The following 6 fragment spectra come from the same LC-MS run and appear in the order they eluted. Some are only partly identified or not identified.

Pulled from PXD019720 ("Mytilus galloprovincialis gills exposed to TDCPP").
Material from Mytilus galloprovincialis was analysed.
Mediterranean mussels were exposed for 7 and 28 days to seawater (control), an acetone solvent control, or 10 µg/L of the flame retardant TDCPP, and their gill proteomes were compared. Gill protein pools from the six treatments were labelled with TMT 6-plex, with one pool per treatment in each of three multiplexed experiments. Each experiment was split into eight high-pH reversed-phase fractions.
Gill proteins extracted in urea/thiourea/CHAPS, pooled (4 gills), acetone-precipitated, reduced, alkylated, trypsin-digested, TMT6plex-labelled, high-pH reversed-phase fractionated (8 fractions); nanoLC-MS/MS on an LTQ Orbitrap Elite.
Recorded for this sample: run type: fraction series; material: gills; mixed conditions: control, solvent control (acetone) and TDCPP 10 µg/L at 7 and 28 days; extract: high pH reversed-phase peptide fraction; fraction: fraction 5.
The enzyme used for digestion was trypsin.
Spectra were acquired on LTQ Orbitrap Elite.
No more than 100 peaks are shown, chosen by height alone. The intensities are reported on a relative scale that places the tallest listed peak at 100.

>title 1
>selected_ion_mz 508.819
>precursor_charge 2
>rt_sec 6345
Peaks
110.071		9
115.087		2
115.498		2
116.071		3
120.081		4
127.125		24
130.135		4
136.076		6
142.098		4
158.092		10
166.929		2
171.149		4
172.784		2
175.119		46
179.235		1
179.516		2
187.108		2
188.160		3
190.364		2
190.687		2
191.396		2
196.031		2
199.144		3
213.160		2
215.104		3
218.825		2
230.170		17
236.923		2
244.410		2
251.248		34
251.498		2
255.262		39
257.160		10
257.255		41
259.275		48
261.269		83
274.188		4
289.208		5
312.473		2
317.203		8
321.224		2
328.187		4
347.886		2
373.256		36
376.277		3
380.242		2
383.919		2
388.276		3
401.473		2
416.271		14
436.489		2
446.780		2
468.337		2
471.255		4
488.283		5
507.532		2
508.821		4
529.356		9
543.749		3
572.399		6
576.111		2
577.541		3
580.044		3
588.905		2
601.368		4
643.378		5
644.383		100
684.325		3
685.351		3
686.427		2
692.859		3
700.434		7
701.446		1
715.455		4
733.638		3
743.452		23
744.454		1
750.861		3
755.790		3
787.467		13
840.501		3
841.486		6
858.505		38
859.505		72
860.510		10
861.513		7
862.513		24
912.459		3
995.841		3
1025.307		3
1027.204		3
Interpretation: (+229.16)-SVLDVVR [0.50] or (+229.16)-SVIDVVR [0.50]
Identified fragments for the first candidate: 127.13: reporter ion; 130.14: reporter ion; 158.09: y1-NH3+; 175.12: y1+; 230.17: cleaved tag; 257.16: y2-NH3+; 274.19: y2+; 289.21: a1+; 317.20: b1+; 328.19: VLD internal; 373.26: y3+; 388.28: a2+; 416.27: b2+; 471.26: y4-NH3+; 488.28: y4+; 508.82: precursor++; 529.36: b3+; 601.37: y5+; 644.38: b4+; 700.43: y6+; 715.46: a5+; 743.45: b5+; 744.45: b5+ isotope

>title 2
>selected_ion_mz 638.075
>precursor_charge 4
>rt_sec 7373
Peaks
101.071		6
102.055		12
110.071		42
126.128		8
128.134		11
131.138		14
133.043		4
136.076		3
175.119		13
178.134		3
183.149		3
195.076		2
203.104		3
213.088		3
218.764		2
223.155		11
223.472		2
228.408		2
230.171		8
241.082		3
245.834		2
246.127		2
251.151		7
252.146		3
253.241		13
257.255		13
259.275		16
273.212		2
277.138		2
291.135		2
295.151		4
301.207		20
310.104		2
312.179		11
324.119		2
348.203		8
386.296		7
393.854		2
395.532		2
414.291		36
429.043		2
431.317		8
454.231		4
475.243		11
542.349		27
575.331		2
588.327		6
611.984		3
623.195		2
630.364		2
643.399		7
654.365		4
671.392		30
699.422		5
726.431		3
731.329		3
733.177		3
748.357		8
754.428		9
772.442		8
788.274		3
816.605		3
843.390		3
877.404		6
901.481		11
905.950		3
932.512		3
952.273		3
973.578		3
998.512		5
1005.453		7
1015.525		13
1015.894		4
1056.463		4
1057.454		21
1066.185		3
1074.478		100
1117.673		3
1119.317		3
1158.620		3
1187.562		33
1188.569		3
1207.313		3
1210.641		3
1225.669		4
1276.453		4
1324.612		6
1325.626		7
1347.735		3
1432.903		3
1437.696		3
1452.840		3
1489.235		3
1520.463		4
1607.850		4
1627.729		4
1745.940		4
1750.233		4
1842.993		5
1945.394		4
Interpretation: (+229.16)-ALQETENPLHIS(-18.01)QEC(+57.02)LYHR [0.90]
Identified fragments: 101.07: imm Q; 102.06: imm E; 110.07: imm H; 126.13: reporter ion; 128.13: reporter ion; 131.14: reporter ion; 133.04: imm C(cam); 136.08: imm Y; 175.12: y1+; 223.16: LH-CO internal; 230.17: cleaved tag; 251.15: LH internal; 273.21: a1+; 295.15: y2-NH3+; 301.21: b1+; 312.18: y2+; 348.20: PLH internal; 386.30: a2+; 414.29: b2+; 454.23: ENPL internal; 475.24: y3+; 542.35: b3+; 588.33: y4+; 643.40: a4+; 654.37: b4-NH3+; 671.39: b4+; 731.33: y5-NH3+; 748.36: y5+; 754.43: b5-H2O+; 772.44: b5+; 877.40: y6+; 901.48: b6+; 998.51: b7-NH3+; 1005.45: y7+; 1015.53: b7+; 1056.46: y8-H2O+; 1057.45: y8-NH3+; 1074.48: y8+; 1187.56: y9+; 1188.57: y9+ isotope; 1225.67: b9+; 1324.61: y10+; 1325.63: y10+ isotope; 1437.70: y11+

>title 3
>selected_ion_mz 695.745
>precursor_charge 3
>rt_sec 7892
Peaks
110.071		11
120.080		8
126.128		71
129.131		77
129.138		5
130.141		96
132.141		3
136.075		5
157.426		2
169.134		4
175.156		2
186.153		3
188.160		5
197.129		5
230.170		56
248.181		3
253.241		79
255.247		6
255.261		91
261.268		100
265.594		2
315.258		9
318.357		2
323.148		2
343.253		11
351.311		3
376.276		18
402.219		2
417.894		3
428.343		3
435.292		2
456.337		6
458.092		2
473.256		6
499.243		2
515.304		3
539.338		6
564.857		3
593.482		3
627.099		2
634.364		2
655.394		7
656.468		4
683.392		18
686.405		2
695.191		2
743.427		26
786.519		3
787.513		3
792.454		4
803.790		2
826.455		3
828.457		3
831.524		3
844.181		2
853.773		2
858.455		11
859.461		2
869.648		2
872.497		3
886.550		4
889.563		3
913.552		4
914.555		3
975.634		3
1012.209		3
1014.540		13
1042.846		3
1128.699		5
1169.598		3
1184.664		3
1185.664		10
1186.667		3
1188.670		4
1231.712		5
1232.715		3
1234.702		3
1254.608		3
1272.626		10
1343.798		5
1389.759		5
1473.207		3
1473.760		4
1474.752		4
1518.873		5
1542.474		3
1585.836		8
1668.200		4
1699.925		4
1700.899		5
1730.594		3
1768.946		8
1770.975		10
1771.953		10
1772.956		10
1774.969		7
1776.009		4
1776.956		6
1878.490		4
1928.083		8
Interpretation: (+229.16)-ILK(+229.16)EEGVN(+0.98)GFYK(+229.16) [0.99]
Identified fragments: 120.08: imm F; 126.13: reporter ion; 129.13: reporter ion; 129.14: reporter ion; 130.14: reporter ion; 136.08: imm Y; 230.17: cleaved tag; 315.26: a1+; 343.25: b1+; 376.28: y1+; 428.34: a2+; 456.34: b2+; 539.34: y2+; 564.86: b6++; 686.41: y3+; 743.43: y4+; 858.46: y5+; 859.46: y5+ isotope; 1014.54: y7+; 1128.70: b6+; 1254.61: y9-H2O+; 1272.63: y9+

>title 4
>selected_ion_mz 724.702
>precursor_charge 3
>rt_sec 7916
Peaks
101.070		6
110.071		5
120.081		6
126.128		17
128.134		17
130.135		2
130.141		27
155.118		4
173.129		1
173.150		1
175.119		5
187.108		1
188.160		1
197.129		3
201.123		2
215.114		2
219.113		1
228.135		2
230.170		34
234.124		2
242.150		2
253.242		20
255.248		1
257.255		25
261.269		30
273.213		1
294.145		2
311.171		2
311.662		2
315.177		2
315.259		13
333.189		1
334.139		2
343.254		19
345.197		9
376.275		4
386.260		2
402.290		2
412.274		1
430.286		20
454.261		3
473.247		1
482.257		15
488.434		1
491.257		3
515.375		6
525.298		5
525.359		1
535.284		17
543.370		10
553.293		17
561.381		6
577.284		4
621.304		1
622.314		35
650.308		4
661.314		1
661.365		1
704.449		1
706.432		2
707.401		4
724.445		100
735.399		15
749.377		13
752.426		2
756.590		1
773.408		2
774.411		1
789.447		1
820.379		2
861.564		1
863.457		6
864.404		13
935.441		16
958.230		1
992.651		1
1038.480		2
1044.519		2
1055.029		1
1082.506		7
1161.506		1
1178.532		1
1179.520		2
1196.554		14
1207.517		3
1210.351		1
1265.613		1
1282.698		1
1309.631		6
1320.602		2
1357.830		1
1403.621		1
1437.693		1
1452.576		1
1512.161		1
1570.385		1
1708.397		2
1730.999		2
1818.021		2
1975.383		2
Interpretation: (+229.16)-DHAS(-18.01)IQINFADVDTTTGR [0.90]
Identified fragments: 101.07: imm Q; 110.07: imm H; 120.08: imm F; 126.13: reporter ion; 128.13: reporter ion; 130.14: reporter ion; 130.14: reporter ion; 175.12: y1+; 215.11: y2-NH3+; 219.11: FA internal; 228.14: IN internal; 230.17: cleaved tag; 242.15: IQ internal; 311.17: S(-18.01)IQ internal; 311.66: b4++; 315.18: y3-H2O+; 333.19: y3+; 334.14: FAD internal; 345.20: b1+; 454.26: a2+; 482.26: b2+; 525.30: a3+; 535.28: y5+; 553.29: b3+; 622.31: b4+; 650.31: y6+; 707.40: a5+; 735.40: b5+; 749.38: y7+; 863.46: b6+; 864.40: y8+; 935.44: y9+; 1082.51: y10+; 1178.53: y11-H2O+; 1179.52: y11-NH3+; 1196.55: y11+; 1309.63: y12+; 1437.69: y13+

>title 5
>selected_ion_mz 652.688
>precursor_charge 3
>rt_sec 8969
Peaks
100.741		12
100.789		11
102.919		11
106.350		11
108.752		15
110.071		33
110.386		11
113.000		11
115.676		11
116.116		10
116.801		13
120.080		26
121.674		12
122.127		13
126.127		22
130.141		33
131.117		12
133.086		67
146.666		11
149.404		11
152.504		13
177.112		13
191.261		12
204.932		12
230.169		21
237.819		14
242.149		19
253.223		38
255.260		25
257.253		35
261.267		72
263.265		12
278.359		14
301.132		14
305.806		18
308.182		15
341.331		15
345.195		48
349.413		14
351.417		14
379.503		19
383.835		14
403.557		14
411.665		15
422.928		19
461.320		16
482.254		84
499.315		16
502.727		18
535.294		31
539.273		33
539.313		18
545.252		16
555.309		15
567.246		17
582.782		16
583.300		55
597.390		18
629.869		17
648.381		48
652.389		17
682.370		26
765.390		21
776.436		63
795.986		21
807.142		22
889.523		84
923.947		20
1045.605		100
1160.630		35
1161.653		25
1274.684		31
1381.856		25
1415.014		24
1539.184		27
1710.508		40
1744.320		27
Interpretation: (+229.16)-DHTVNN(+0.98)GVLQIFNVR [0.90]
Identified fragments: 110.07: imm H; 120.08: imm F; 126.13: reporter ion; 130.14: reporter ion; 230.17: cleaved tag; 345.20: b1+; 482.25: b2+; 535.29: y4+; 555.31: a3+; 583.30: b3+; 648.38: y5+; 682.37: b4+; 776.44: y6+; 889.52: y7+; 1045.61: y9+; 1160.63: y10+; 1274.68: y11+

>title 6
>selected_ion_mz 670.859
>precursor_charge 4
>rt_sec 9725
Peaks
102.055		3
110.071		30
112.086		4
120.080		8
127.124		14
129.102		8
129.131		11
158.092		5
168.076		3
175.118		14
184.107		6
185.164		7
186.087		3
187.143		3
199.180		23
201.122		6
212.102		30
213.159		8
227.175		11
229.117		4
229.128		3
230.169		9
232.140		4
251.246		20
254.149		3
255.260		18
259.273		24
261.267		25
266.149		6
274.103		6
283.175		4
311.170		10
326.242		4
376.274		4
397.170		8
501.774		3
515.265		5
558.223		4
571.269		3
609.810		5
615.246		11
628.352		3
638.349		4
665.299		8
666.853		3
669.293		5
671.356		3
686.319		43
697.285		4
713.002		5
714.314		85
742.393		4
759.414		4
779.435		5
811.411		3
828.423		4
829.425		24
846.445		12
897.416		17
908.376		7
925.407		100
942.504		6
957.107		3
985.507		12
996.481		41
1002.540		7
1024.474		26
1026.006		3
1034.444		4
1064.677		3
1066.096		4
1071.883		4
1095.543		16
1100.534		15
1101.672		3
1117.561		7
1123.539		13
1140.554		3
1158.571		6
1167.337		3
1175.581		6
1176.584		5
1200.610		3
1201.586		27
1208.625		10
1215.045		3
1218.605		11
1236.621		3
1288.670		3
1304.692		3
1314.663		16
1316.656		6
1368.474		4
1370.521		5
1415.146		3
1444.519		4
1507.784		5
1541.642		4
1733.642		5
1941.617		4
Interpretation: NGDRDGVPNVVIILTDGVSNINSRR [0.50] or NGDRDGVPNVVLILTDGVSNINSRR [0.50]
Identified fragments for the first candidate: 112.09: imm R-NH3; 127.12: reporter ion; 129.13: reporter ion; 158.09: y1-NH3+; 175.12: y1+; 184.11: PN-CO internal; 185.16: VI-CO internal; 199.18: II-CO internal; 212.10: PN internal; 213.16: VI internal; 227.18: II internal; 254.15: GVP internal; 274.10: TDG internal; 311.17: VPN internal; 326.24: VII internal; 501.77: y9++; 515.27: y4-NH3+; 558.22: b5+; 609.81: y11++; 615.25: b6+; 628.35: y5-NH3+; 666.85: b13-NH3++; 686.32: a7+; 697.29: b7-NH3+; 714.31: b7+; 742.39: y6-NH3+; 759.41: y6+; 779.44: y14++; 828.42: y7-H2O+; 829.43: y7-NH3+; 846.45: y7+; 897.42: a9+; 908.38: b9-NH3+; 925.41: b9+; 985.51: y9-NH3+; 996.48: a10+; 1002.54: y9+; 1024.47: b10+; 1095.54: a11+; 1100.53: y10-NH3+; 1117.56: y10+; 1123.54: b11+; 1175.58: b23++; 1200.61: y11-H2O+; 1201.59: y11-NH3+; 1208.63: a12+; 1218.61: y11+; 1236.62: b12+; 1314.66: y12-NH3+